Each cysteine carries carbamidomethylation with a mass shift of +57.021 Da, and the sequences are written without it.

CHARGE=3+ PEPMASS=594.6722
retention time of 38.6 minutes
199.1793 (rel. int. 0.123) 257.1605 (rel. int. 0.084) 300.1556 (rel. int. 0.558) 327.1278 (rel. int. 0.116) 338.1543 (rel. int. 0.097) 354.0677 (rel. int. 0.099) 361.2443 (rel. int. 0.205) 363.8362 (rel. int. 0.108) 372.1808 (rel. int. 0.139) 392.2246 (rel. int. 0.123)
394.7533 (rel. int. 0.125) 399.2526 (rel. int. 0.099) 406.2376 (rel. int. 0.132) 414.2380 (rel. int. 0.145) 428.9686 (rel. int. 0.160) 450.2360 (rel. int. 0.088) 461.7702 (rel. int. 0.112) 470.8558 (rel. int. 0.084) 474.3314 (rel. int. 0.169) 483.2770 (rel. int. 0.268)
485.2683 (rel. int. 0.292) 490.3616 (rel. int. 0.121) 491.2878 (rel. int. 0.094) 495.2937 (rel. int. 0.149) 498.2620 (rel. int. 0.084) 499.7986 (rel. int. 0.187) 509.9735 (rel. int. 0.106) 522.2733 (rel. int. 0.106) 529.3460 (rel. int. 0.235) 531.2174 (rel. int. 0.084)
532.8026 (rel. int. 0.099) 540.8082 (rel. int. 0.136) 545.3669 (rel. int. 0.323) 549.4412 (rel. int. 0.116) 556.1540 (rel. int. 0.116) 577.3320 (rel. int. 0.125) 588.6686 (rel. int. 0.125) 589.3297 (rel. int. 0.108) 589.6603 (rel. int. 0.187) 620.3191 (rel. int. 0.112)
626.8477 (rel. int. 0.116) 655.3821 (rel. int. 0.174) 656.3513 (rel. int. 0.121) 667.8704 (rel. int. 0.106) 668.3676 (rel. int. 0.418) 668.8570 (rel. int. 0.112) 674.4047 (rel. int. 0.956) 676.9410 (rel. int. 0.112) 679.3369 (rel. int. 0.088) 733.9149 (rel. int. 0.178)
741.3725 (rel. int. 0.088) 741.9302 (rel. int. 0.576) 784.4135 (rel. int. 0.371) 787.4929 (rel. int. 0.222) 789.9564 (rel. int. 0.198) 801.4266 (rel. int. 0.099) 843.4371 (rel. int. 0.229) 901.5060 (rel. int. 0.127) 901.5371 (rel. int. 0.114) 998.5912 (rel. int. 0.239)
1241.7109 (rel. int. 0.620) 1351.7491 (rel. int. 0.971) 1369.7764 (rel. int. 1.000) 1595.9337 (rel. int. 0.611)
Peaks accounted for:
| m/z | ion |
|---|---|
| 361.2443 | y3 |
| 474.3314 | y4 |
| 545.3669 | y5 |
| 674.4047 | y6 |
| 787.4929 | y7 |
| 901.5371 | y8 |
| 998.5912 | y9 |
| 499.7986 | y9 2+ |
| 1241.7109 | y11 |
| 1369.7764 | y12 |
| 741.9302 | y13 2+ |
| 1595.9337 | y14 |
| 300.1556 | b3 |
| 784.4135 | b7 |
| 498.2620 | b9 2+ |
| 491.2878 | y9-NH3 2+ |
| 1351.7491 | y12-H2O |
| 789.9564 | y14-NH3 2+ |
| 588.6686 | p-H2O 3+ |
| 257.1605 | QK internal |
| 327.1278 | DPN internal |
Top candidate: GELIQKDPNLEALITK, probability 99%
Mods: none
Chemical formula: C79H136N20O26
Calculated monoisotopic mass: 1780.9935 Da
From protein: DUF2059 domain-containing protein (BruAb1_1016, Q57DB8)
Precursor neutral mass: 1780.995 Da

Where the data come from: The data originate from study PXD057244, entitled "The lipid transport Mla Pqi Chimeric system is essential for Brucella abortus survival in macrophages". Taxonomy: Brucella abortus. The sample: material: cell lysate; extract: Strep-tag affinity pull-down of MpcA (MagStrep XT beads). Digestion: trypsin. The spectra were recorded on timsTOF Pro.